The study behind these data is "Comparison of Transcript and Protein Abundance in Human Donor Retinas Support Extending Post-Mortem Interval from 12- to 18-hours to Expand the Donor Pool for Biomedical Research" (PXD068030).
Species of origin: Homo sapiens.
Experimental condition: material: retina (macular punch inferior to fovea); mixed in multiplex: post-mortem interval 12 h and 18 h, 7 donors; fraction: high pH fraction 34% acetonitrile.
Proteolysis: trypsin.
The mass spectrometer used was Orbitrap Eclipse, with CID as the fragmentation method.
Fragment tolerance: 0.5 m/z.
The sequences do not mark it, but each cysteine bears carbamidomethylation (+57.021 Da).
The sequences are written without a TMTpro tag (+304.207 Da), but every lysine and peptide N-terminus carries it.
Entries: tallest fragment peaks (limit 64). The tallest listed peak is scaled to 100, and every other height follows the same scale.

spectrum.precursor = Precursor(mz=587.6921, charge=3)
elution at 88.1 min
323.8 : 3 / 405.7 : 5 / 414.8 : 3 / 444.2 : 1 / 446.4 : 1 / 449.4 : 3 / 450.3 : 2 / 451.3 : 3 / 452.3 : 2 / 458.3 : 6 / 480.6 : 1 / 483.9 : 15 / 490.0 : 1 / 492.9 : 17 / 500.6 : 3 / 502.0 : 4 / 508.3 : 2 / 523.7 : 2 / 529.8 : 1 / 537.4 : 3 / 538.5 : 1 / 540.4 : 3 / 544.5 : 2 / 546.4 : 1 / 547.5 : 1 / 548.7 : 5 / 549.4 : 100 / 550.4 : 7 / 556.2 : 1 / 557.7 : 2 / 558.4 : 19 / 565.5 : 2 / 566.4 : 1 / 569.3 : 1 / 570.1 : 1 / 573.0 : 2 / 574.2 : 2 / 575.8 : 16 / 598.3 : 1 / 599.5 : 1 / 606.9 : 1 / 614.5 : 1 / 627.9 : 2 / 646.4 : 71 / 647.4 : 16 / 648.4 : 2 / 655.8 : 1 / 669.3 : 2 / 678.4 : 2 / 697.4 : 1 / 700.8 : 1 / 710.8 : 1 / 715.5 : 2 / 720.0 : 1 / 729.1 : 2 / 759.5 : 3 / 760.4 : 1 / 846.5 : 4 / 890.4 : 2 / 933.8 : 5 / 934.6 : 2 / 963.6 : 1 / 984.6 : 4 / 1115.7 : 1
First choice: LPVTLSSIPVFQR (confident)
Modifications: only the fixed ones
Bonds covered: 4 of 12
From protein: Neutral alpha-glucosidase AB (GANAB, Q14697)
Protein positions: 793-805
Taxon: Homo sapiens
Neutral mass: 1760.054 Da
Order taken from the database: L1-S6, V10-R13
Peak identities:
549.4	y4
646.4	y5
323.8	y5^2+
759.5	y6
846.5	y7
502.0	b7^2+
558.4	b8^2+
565.5	y10-H2O^2+
449.4	b6-H2O^2+
984.6	b7-H2O
492.9	b7-H2O^2+
550.4	y4 isotope
647.4	y5 isotope
760.4	y6 isotope